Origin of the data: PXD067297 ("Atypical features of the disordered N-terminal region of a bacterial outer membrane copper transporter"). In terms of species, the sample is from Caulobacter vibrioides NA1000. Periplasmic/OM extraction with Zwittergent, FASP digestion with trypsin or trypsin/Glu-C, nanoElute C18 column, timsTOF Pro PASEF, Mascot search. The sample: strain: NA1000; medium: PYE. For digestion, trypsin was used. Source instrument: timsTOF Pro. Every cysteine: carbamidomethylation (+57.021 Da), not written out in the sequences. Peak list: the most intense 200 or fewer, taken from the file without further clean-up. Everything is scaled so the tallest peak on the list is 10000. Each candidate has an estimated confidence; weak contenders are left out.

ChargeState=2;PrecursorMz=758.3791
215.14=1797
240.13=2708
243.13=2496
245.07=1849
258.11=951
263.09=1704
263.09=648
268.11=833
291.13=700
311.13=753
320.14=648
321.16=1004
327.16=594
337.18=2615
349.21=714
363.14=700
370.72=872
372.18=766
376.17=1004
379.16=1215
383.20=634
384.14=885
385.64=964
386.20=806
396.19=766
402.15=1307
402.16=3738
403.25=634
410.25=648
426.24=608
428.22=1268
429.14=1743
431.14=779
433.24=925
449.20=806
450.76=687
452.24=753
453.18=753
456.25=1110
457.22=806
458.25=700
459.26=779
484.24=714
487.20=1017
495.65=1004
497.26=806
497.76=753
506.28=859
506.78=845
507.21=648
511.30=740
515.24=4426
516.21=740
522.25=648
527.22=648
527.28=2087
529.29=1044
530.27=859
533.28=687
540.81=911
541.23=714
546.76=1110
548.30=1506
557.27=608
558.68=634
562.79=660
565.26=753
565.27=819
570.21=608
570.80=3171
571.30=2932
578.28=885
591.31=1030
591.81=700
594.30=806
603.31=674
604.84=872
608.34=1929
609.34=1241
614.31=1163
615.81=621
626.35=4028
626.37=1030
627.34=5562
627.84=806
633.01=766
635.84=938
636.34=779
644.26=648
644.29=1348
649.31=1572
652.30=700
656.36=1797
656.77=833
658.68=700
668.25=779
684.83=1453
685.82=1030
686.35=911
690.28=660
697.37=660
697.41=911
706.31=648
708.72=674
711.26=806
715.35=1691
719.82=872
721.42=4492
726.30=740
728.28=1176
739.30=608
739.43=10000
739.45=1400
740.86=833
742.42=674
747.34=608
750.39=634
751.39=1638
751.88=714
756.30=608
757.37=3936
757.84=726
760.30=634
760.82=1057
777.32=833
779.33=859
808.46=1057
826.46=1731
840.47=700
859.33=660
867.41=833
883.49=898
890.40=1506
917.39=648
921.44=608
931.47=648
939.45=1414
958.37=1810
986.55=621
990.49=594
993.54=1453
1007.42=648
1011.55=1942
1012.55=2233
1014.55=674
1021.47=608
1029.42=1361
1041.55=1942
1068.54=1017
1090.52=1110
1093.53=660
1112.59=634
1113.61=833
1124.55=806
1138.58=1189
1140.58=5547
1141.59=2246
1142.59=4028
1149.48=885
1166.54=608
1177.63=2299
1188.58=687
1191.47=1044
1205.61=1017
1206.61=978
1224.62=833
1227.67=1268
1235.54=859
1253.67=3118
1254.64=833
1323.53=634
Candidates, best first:
  APASVTVISGQEIED - high
Chemical formula: C64H106N16O26 | Calculated mass: 1514.7464 Da | Precursor error: -1.8 ppm | Backbone bonds with an ion: 11 of 14 | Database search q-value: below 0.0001 | Measured neutral mass: 1514.744 Da | Specificity: one end was not made by the enzyme
Identified fragments: 240.13 -> b3, 245.07 -> y2-H2O, 263.09 -> y2, 327.16 -> b4, 376.17 -> y3, 386.20 -> int. ISGQ, 402.16 -> int. SGQE, 426.24 -> b5, 428.22 -> int. GQEI, 456.25 -> int. PASVT, 487.20 -> y4-H2O, 527.28 -> b6, 608.34 -> b7-H2O, 626.35 -> b7, 690.28 -> y6, 721.42 -> b8-H2O, 739.43 -> b8, 760.30 -> y7-NH3, 777.32 -> y7, 808.46 -> b9-H2O, 826.46 -> b9, 883.49 -> b10, 890.40 -> y8, 993.54 -> b11-H2O, 1011.55 -> b11, 1012.55 -> b11 isotope, 1090.52 -> y10, 1112.59 -> a12, 1140.58 -> b12, 1141.59 -> b12 isotope, 1253.67 -> b13